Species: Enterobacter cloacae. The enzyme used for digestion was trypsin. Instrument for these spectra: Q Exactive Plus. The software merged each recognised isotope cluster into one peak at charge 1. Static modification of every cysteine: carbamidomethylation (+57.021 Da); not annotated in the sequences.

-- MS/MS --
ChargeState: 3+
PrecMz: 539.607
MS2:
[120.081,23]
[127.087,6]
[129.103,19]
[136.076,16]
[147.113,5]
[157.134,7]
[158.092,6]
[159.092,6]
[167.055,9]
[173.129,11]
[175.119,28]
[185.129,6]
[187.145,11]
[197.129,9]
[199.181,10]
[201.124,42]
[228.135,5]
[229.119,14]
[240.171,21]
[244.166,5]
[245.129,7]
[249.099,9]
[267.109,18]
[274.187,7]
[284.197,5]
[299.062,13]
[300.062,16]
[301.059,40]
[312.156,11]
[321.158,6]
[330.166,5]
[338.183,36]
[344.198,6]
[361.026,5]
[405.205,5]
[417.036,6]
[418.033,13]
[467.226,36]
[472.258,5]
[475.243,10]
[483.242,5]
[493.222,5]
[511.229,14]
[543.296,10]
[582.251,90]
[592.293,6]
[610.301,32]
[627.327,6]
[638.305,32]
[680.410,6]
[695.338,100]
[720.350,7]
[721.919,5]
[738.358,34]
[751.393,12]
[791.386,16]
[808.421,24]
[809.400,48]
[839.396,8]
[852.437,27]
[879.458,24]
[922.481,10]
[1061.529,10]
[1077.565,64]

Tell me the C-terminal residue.
Arginine, written R.

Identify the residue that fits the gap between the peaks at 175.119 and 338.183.
Delta = 163.064; match: tyrosine (Y) (residue mass 163.063).

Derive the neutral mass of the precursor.
M = (m/z − 1.00728) × 3 = 1615.799 Da.

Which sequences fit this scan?
1. EHPFVQALIDEYR | 0.99

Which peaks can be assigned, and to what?
mz,ion
175.119,y1
338.183,y2
467.226,y3
582.251,y4
695.338,y5
808.421,y6
879.458,y7
627.327,y10^2+
267.109,b2
511.229,b4
610.301,b5
738.358,b6
809.400,b7
405.205,b7^2+
922.481,b8
158.092,y1-17
321.158,y2-17
249.099,b2-18
493.222,b4-18
592.293,b5-18
720.350,b6-18
791.386,b7-18
157.134,int(AL-28)
185.129,int(AL)
201.124,int(ID-28)
228.135,int(VQ)
229.119,int(ID)
245.129,int(PF)
344.198,int(PFV)
472.258,int(PFVQ)
543.296,int(PFVQA)
120.081,immonium F
136.076,immonium Y

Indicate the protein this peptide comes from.
Trifunctional NAD biosynthesis/regulator protein NadR (TUM16652_22210, A0ABD0BQU0), residues 326 to 338 (other genes whose proteins hold it: 7).

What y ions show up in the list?
y1, y2, y3, y4, y5, y6, y7 and y10.

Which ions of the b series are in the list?
b2, b4, b5, b6, b7 and b8.

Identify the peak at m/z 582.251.
At m/z 582.251: y4, corresponding to the last 4 residues (DEYR), charge 1+.